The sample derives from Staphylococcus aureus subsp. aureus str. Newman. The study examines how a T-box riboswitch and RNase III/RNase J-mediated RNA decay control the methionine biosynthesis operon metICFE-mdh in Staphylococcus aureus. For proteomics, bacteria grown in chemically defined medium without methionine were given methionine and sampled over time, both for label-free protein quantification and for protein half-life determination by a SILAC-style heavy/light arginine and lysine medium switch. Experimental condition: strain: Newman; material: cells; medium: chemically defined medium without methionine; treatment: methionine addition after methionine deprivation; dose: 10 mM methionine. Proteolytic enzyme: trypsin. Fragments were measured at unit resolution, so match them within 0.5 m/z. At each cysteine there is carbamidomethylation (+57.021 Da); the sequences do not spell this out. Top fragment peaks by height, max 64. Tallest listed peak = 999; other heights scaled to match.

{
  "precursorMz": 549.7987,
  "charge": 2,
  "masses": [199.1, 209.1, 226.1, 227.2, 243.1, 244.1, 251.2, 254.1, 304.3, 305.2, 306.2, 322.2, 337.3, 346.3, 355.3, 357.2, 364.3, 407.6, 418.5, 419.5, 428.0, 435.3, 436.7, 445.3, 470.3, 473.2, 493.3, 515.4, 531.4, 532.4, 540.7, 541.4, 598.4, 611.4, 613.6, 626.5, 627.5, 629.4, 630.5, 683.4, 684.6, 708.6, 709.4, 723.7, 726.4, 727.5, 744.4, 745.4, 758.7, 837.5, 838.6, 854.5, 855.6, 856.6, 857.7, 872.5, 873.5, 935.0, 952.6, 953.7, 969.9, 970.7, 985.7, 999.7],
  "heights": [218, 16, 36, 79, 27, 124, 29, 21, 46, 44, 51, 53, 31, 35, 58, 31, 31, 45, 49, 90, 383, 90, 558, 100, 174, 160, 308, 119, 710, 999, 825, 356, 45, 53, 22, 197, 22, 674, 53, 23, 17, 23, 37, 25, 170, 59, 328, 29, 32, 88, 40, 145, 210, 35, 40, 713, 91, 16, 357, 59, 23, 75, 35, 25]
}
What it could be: {"LIQDRPNDK": "99%"}
Mods: none
Calculated mass: 1097.5829 Da
Precursor error: -0.1 ppm
Intensity explained: 57%
Backbone bonds with an ion: 7 of 8
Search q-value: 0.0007
Protein match: Quaternary amine transport ATP-binding protein (opuCA, A0A0H3KAE1)
Species: Staphylococcus aureus
Observed mass: 1097.583 Da
Annotated peaks: 199.1 a2; 227.2 b2; 337.3 b3-H2O; 355.3 b3; 419.5 b7²⁺; 436.7 y7²⁺; 470.3 b4; 473.2 y4; 493.3 y8²⁺; 540.7 p-H2O²⁺; 611.4 y5-H2O; 626.5 b5; 627.5 b5 isotope; 629.4 y5; 630.5 y5 isotope; 726.4 y6-H2O; 744.4 y6; 745.4 y6 isotope; 837.5 b7; 838.6 b7 isotope; 854.5 y7-H2O; 872.5 y7; 873.5 y7 isotope; 952.6 b8; 953.7 b8 isotope; 985.7 y8